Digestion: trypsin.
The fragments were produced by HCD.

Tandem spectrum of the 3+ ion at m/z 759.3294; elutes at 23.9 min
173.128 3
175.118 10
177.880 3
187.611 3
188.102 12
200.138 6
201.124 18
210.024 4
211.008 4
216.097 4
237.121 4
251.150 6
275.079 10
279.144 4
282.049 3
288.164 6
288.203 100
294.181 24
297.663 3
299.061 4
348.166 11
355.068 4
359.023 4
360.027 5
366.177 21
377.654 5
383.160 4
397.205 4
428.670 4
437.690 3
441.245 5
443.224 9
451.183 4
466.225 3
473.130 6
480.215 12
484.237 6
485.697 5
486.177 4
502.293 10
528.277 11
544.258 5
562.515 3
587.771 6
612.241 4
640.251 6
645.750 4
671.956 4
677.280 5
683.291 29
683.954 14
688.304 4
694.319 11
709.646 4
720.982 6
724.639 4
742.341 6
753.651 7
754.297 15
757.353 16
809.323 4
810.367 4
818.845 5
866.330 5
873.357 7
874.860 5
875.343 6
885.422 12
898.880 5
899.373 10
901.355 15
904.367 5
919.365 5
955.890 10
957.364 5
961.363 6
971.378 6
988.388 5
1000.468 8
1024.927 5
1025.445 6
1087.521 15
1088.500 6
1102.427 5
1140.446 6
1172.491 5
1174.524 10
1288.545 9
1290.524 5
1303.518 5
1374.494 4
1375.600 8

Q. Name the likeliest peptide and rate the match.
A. DLHNC[Carbamidomethyl]NFSNSSDKNDSFFK (99%)

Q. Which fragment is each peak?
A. 201.124 = a2, 294.181 = y2, 348.166 = b3-18, 366.177 = b3, 377.654 = b6^2, 441.245 = y3, 443.224 = y7^2, 451.183 = b7^2, 480.215 = b4, 485.697 = b8-18^2, 528.277 = y4, 544.258 = y9^2, 587.771 = y10^2, 640.251 = b5, 683.291 = y17^3, 688.304 = y12^2, 720.982 = y18^3, 753.651 = prec-17^3, 754.297 = b6, 757.353 = y6, 810.367 = y14-17^2, 866.330 = b15-17^2, 874.860 = b15^2, 898.880 = y15^2, 901.355 = b7, 955.890 = y16^2, 971.378 = b8-17, 988.388 = b8, 1000.468 = y8, 1087.521 = y9, 1102.427 = b9, 1174.524 = y10, 1374.494 = b12-17, 1375.600 = y12